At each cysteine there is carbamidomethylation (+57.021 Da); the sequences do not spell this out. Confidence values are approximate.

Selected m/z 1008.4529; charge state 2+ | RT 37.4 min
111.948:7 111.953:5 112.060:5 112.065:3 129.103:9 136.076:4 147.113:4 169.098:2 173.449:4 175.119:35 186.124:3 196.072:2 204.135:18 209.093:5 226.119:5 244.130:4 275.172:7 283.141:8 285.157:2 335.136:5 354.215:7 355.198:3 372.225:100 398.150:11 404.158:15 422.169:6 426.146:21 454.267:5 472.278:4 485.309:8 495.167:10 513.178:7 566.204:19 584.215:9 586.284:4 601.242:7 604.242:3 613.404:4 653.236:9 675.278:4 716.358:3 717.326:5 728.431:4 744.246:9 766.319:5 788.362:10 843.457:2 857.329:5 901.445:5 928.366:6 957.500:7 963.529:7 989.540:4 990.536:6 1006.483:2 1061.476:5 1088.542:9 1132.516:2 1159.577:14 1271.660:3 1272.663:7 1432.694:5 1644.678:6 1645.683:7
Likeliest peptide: [Gln->pyro-Glu]-QPGCSACLAMNDDKIPAGK
Est. probability: 99%
PTMs: cyclisation to pyroglutamate on the N-terminus
Monoisotopic mass: 2014.8911 Da
Backbone bonds with an ion: 16 of 18
Residues whose order the peaks leave open: Q1-P2, G3-C4
Labelled peaks: y1-H2O at 129.103; y1 at 147.113; int. PA at 169.098; y2-H2O at 186.124; y2 at 204.135; b2 at 209.093; int. PAG at 226.119; int. DK at 244.130; y3 at 275.172; y4-H2O at 354.215; y4-NH3 at 355.198; y4 at 372.225; a4 at 398.150; b4 at 426.146; int. DKIP at 454.267; y5 at 485.309; b5-H2O at 495.167; b5 at 513.178; b6-H2O at 566.204; b6 at 584.215; y6 at 613.404; y7 at 728.431; b7 at 744.246; y8 at 843.457; b8 at 857.329; b9 at 928.366; y9 at 957.500; y10 at 1088.542; y11 at 1159.577; y12 at 1272.663; y13 at 1432.694; b15 at 1644.678; b15 13C at 1645.683

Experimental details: Sample details: organism: mouse cecal microbiota; treatment: 100% U-13C glucose labelling; medium: deoxygenated M9 medium with 0.3 g/L sodium thioglycolate; setting: anaerobic incubation. The enzyme used for digestion was trypsin. Instrument and fragmentation method: Orbitrap Fusion Lumos, HCD.